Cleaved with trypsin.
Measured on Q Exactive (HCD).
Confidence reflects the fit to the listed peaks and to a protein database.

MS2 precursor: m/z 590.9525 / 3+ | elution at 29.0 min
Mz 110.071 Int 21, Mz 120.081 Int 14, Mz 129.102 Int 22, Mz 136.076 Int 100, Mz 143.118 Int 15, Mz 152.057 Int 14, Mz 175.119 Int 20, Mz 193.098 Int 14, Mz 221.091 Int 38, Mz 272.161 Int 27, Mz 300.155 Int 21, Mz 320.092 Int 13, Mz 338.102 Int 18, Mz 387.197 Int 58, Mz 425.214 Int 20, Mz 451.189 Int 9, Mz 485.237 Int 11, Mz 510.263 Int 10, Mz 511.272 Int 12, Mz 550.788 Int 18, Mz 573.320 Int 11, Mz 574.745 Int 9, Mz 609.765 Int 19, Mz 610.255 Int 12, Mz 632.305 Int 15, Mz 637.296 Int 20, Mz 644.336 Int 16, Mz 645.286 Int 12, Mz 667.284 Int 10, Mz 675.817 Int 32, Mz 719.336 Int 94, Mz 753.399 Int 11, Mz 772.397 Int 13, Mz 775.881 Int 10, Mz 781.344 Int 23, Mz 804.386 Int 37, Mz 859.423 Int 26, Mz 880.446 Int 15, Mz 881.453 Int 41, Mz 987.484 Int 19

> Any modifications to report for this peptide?
Yes, it bears dioxidation on M6.

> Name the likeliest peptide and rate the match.
YGISSM(+31.99)IQSQEKPDR [0.90]

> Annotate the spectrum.
* 136.076 = Y immonium
* 175.119 = y1
* 193.098 = a2
* 221.091 = b2
* 320.092 = internal-SSM(+31.99)-H2O
* 338.102 = internal-SSM(+31.99)
* 387.197 = y3
* 451.189 = internal-ISSM(+31.99)
* 485.237 = y8-H2O^2
* 550.788 = y9^2
* 632.305 = y10^2
* 644.336 = y5
* 675.817 = y11^2
* 719.336 = y12^2
* 772.397 = y6
* 775.881 = y13^2
* 804.386 = y14^2
* 859.423 = y7
* 987.484 = y8

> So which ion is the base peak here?
Peak at m/z 136.076, assigned Y immonium: the immonium ion of tyrosine.